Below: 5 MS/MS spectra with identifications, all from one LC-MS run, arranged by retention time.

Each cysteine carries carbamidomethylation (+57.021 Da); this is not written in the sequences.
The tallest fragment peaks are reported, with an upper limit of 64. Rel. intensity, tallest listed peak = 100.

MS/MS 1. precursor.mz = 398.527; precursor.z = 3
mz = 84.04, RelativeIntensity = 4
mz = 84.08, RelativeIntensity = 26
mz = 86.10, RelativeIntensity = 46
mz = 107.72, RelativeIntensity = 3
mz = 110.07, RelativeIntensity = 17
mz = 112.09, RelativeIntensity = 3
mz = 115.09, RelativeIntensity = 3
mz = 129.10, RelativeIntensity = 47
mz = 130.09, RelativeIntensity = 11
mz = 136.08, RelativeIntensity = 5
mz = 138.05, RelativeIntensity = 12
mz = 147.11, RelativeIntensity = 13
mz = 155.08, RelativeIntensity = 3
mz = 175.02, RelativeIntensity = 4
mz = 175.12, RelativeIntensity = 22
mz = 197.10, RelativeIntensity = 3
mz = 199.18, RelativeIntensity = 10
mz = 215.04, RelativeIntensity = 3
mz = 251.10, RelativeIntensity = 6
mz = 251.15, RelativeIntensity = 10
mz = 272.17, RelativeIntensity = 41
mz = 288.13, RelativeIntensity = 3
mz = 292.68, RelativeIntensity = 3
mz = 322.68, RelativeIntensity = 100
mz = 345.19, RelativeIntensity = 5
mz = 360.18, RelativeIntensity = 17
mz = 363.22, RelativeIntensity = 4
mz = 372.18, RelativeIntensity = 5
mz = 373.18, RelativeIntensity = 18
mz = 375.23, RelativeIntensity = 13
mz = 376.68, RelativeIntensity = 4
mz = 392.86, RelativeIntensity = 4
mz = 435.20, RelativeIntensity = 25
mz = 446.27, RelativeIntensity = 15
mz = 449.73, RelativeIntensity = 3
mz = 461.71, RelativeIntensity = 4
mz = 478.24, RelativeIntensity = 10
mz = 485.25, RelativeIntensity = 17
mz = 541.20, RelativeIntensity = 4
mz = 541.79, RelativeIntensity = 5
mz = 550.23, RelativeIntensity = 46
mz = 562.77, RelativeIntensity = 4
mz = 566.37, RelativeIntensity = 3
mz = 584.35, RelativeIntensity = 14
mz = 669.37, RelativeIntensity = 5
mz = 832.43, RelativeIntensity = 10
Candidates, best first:
* DYRDSREPR - 0.90
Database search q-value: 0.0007
Protein match: RRM domain-containing protein (100115497, A0A7M7M6K2)
Peaks accounted for:
imm E-H2O 84.04
imm R-NH3 112.09
imm Y 136.08
y1+ 175.12
a2+ 251.10
y2+ 272.17
y5++ 322.68
y8+++ 360.18
SRE internal 373.18
precursor-NH3+++ 392.86
b3+ 435.20
y7-NH3++ 449.73
b7++ 461.71
b4+ 550.23

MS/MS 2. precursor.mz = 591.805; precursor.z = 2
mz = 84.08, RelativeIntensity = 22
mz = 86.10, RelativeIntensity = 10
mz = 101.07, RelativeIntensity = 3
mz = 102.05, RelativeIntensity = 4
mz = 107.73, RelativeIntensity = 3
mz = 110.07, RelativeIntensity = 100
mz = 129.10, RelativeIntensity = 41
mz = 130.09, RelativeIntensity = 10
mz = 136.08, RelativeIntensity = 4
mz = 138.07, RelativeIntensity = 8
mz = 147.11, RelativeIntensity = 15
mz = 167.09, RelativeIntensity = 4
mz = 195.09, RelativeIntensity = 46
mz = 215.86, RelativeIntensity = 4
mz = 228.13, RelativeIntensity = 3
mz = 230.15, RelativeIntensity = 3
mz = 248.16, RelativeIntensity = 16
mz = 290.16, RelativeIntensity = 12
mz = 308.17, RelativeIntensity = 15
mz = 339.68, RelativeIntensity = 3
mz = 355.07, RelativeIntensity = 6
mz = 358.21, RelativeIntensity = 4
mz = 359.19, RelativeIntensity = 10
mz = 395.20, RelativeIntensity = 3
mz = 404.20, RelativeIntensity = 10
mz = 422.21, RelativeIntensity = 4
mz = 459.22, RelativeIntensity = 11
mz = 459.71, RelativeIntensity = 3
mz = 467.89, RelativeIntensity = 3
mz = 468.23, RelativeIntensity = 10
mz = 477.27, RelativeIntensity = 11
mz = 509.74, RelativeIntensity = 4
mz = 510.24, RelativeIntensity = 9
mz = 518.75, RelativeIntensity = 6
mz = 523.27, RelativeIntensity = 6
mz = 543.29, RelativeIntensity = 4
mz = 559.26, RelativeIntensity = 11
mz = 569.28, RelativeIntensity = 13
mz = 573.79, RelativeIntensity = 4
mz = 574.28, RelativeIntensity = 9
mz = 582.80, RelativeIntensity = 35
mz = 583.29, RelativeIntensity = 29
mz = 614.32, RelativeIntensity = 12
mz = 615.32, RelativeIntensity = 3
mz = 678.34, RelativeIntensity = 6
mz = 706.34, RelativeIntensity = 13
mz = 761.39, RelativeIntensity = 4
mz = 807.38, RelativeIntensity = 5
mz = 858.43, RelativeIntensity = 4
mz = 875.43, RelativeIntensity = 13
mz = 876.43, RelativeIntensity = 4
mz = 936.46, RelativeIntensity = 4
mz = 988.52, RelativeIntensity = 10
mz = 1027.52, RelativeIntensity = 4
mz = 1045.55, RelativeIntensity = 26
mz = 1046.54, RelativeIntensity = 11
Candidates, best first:
* HGINFHTQTK - 0.99
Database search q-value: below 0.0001
Peaks accounted for:
imm K-NH3 84.08
imm L/I 86.10
imm Q 101.07
imm H 110.07
y1-H2O+ 129.10
y1-NH3+ 130.09
y1+ 147.11
a2+ 167.09
b2+ 195.09
IN internal 228.13
y2-H2O+ 230.15
y2+ 248.16
b3-H2O+ 290.16
b3+ 308.17
y3-H2O+ 358.21
y3-NH3+ 359.19
b7-H2O++ 395.20
b7++ 404.20
b4+ 422.21
b8-H2O++ 459.22
b8-NH3++ 459.71
b8++ 468.23
y4+ 477.27
b9-H2O++ 509.74
b9-NH3++ 510.24
b9++ 518.75
y9++ 523.27
b5+ 569.28
precursor-H2O++ 582.80
precursor-NH3++ 583.29
y5+ 614.32
a6+ 678.34
b6+ 706.34
y6+ 761.39
b7+ 807.38
y7+ 875.43
y8+ 988.52
y9-H2O+ 1027.52
y9+ 1045.55

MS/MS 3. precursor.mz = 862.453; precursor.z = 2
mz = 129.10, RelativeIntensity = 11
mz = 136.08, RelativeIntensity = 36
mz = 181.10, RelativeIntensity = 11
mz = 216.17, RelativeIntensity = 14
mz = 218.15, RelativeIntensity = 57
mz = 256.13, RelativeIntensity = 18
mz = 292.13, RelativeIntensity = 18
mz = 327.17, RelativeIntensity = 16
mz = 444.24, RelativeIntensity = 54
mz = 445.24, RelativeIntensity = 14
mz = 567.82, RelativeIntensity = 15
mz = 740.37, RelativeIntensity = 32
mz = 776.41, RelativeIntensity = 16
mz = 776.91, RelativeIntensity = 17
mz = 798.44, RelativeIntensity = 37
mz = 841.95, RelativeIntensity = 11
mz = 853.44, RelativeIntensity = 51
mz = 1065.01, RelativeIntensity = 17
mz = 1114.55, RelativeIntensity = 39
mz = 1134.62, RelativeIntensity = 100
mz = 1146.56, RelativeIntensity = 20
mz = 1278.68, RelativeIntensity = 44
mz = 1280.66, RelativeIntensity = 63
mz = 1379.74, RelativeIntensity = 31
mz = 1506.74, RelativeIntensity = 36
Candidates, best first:
* ATTATGSPPRPATAPEAK - 0.90
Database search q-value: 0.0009
Peaks accounted for:
y1-H2O+ 129.10
y2+ 218.15
b3-H2O+ 256.13
b4-H2O+ 327.17
y4+ 444.24
y11++ 567.82
y16++ 776.41
y16++ iso1 776.91
precursor-H2O++ 853.44
y11+ 1134.62
y13+ 1278.68
b14+ 1280.66
b16+ 1506.74

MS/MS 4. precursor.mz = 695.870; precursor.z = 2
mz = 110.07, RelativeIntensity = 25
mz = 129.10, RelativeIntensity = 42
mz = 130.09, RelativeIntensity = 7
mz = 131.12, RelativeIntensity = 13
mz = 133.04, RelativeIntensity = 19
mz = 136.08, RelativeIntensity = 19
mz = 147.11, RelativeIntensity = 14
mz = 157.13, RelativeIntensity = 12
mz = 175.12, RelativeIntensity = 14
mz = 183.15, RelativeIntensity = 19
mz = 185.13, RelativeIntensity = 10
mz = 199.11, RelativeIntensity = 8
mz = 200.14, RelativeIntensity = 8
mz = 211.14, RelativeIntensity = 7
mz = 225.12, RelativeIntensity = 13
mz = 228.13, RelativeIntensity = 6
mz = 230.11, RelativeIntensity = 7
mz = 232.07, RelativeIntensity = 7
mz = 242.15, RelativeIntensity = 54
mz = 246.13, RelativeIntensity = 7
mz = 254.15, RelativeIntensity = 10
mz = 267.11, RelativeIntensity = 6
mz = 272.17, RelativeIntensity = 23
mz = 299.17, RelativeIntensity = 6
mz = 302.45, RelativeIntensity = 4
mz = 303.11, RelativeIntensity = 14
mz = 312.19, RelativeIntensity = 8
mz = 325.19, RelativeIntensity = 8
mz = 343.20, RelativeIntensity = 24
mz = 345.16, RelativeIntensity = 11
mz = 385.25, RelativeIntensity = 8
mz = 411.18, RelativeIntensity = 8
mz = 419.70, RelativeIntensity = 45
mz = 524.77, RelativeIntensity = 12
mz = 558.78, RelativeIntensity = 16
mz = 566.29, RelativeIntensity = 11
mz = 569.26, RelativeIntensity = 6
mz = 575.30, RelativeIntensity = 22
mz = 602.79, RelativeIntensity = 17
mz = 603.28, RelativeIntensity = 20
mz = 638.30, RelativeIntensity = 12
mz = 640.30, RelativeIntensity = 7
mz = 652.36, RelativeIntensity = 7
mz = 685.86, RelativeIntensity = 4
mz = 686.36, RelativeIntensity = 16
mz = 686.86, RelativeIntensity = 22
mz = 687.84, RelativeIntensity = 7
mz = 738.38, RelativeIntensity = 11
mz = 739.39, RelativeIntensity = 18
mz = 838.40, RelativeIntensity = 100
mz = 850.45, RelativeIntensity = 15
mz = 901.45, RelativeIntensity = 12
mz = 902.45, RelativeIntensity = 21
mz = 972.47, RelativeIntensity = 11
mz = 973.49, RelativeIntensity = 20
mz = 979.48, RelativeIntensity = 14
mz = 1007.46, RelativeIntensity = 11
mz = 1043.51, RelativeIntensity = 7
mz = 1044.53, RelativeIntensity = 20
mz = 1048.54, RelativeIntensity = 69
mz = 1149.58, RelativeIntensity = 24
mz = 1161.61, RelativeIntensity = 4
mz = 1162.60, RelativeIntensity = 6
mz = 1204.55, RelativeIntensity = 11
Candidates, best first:
* LQTPIPTAHCPR - 0.90
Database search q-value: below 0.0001
Peaks accounted for:
imm H 110.07
imm C(cam) 133.04
y1+ 175.12
PI-CO internal 183.15
TP internal 199.11
PI internal 211.14
b2-NH3+ 225.12
QT internal 230.11
b2+ 242.15
y2+ 272.17
b3-H2O+ 325.19
b3+ 343.20
y7++ 419.70
y9++ 524.77
y10-H2O++ 566.29
y4+ 569.26
y10++ 575.30
y5+ 640.30
precursor-H2O++ 686.86
y7+ 838.40
y9+ 1048.54
y10+ 1149.58

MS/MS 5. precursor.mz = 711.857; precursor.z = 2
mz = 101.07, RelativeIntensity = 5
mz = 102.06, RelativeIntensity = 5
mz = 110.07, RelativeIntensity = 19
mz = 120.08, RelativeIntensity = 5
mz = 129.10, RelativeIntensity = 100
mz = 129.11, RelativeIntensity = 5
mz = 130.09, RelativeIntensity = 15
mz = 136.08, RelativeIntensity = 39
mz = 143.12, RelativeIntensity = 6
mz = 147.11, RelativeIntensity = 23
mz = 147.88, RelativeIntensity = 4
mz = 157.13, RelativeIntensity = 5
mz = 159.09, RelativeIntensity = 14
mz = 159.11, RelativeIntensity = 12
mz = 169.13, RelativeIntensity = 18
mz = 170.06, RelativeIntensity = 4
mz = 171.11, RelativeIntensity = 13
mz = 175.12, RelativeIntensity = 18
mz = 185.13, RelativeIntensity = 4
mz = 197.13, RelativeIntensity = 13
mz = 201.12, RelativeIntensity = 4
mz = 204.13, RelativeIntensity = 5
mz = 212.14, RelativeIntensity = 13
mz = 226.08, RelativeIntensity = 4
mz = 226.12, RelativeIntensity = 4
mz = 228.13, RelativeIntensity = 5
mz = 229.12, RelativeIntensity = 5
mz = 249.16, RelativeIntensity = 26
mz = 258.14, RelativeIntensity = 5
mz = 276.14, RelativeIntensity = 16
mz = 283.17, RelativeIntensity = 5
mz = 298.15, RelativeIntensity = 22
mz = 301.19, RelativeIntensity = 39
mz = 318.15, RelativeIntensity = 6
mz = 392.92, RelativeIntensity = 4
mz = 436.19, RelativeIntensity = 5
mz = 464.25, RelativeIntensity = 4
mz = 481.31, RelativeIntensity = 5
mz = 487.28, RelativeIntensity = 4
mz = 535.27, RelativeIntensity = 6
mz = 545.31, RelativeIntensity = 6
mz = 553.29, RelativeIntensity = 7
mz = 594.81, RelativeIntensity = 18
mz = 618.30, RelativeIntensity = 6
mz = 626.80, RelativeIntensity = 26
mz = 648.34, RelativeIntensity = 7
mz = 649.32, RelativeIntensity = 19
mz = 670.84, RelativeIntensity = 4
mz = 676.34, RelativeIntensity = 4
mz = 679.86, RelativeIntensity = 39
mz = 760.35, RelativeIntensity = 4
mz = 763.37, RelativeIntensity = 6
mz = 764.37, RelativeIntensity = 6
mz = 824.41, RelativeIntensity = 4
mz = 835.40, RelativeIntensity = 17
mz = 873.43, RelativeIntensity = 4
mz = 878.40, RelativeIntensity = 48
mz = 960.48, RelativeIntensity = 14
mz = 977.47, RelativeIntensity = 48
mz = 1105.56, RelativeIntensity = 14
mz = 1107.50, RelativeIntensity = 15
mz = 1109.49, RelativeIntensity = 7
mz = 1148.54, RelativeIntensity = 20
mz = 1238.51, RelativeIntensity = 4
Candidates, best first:
* AVM(ox)KVDDIVCTR - 0.99
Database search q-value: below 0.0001
Protein match: Fatty acid-binding protein, muscle (100120312, A0A7M7G8K8)
Peaks accounted for:
imm R 129.11
a2+ 143.12
b2+ 171.11
y1+ 175.12
b3+ 318.15
y3+ 436.19
b5-CH4SO+ 481.31
y4+ 535.27
b5+ 545.31
y9++ 553.29
y10-CH4SO++ 594.81
y10-NH3++ 618.30
y10++ 626.80
y5+ 648.34
y11++ 676.34
precursor-CH4SO++ 679.86
y6+ 763.37
y7+ 878.40
y8+ 977.47
y9+ 1105.56

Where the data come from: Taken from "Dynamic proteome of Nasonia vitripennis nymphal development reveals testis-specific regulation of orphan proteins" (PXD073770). Organism: Nasonia vitripennis. Proteins were digested with trypsin. What were the spectra measured on? Q Exactive HF.